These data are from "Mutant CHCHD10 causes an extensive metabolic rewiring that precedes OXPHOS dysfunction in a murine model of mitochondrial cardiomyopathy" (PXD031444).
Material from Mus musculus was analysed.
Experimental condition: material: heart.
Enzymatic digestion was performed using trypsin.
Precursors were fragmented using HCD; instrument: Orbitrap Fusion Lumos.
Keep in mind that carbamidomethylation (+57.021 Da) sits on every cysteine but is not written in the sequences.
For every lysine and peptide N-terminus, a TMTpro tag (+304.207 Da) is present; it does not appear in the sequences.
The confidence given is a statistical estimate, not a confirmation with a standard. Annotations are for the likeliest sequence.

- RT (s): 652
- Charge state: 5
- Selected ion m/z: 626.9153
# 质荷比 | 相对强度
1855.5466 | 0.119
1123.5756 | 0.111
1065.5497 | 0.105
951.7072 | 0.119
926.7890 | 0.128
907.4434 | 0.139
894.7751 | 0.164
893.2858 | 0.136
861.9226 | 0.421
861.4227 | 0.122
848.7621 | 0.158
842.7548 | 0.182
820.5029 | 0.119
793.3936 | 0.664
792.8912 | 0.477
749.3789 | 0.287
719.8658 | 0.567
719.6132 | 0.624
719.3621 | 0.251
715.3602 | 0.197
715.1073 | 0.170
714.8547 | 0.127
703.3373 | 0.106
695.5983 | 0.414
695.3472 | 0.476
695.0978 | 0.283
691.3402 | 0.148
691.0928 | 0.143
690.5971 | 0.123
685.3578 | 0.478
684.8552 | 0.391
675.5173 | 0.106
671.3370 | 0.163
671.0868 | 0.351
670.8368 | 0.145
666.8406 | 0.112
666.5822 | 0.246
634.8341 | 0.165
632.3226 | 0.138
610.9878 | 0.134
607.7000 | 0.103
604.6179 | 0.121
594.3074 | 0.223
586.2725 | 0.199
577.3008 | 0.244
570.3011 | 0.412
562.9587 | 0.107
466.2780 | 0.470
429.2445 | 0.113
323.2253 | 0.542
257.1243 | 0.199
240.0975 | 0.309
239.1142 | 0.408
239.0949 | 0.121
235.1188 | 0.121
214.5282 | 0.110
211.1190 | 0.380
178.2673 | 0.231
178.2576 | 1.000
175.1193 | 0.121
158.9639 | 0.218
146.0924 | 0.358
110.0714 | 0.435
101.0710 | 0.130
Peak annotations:
mz,ion
175.1193,y1+
466.2780,y4+
570.3011,y10++
684.8552,y12++
749.3789,y13++
792.8912,y14++
861.4227,y15++
577.3008,b8++
1065.5497,y9-NH3+
632.3226,b9-H2O++
101.0710,immonium Q
110.0714,immonium H
685.3578,y12++ 13C
793.3936,y14++ 13C
Possible identities:
1) QQPPHSSSQQHSETQGPEFSRPPPR, 0.90
Chemical formula: C127[13C]7H205N41[15N]2O44 | Theoretical neutral mass: 3129.5301 Da | Mass error: +3.2 ppm | Cleavages seen: 8 of 24 | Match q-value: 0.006 | Protein: Ubiquinone biosynthesis protein COQ9, mitochondrial (Coq9, Q8K1Z0) | Precursor neutral mass: 3129.540 Da | Stretches of unproven order: Q1-S8, T14-Q15, G16-R21